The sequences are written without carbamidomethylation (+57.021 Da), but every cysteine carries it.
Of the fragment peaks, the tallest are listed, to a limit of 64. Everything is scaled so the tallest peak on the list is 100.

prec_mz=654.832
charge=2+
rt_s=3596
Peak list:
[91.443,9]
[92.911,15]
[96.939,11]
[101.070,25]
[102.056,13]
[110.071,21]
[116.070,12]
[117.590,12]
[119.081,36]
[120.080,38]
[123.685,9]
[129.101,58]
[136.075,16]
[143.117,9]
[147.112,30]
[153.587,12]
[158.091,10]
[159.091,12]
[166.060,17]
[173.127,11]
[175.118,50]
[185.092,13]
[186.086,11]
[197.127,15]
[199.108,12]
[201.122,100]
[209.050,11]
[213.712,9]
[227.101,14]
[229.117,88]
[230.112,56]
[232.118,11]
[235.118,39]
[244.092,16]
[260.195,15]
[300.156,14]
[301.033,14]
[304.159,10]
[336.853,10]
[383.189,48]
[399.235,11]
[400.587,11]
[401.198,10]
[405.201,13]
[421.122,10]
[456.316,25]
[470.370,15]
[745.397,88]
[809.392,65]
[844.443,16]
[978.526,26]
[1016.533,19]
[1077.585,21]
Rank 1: DIATVPNLM[Oxidation]YR 0.99
Formula: C57H93N15O18S
Explained intensity: 40%
Bond coverage: 5 of 10
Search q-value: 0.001
Neutral mass: 1307.649 Da
Order not fixed by the main ion series: D1-I2, P6-Y10
Annotation:
  136.075 imm Y
  158.091 y(1)-NH3
  175.118 y(1)
  201.122 a(2)
  229.117 b(2)
  300.156 b(3)
  383.189 b(4)-H2O
  401.198 b(4)
  405.201 y(6)++
  745.397 y(6)-CH4SO
  809.392 y(6)

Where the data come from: Organism: Nitrospira moscoviensis. Conditions of this sample: run type: fraction series; strain: M-1; genome: NZ_CP011801.1; material: cells; medium: NOB mineral salts medium with nitrite; setting: membrane bioreactor, steady state; extract: soluble protein fraction, high pH reversed-phase fractionated; fraction: high pH fraction 5. The digesting enzyme was trypsin. Acquisition instrument: Q Exactive.